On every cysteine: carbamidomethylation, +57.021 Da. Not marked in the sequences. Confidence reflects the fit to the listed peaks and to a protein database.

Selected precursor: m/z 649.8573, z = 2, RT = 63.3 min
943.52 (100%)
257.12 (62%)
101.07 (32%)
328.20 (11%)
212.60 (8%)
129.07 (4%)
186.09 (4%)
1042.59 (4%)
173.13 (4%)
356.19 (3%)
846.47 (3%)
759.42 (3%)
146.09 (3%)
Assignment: AGQVPSIVEAATR
Est. probability: 0.90
Next best: none close
Calculated mass: 1297.6990 Da | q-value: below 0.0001 | Measured neutral mass: 1297.700 Da | Order not shown by the fragments: A1-G2, S6-R13
Assigned peaks:
943.52 (100%) (y9)
257.12 (62%) (b3)
101.07 (32%) (a2)
328.20 (11%) (a4)
212.60 (8%) (unassigned)
129.07 (4%) (b2)
186.09 (4%) (GQ internal)
1042.59 (4%) (y10)
173.13 (4%) (unassigned)
356.19 (3%) (b4)
846.47 (3%) (y8)
759.42 (3%) (unassigned)
146.09 (3%) (unassigned)

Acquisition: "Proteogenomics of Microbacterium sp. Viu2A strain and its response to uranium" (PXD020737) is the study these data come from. Taxonomy: Microbacterium sp. Sample details: strain: Viu2A. The peptides come from proteins digested with trypsin. Source instrument: Q Exactive HF.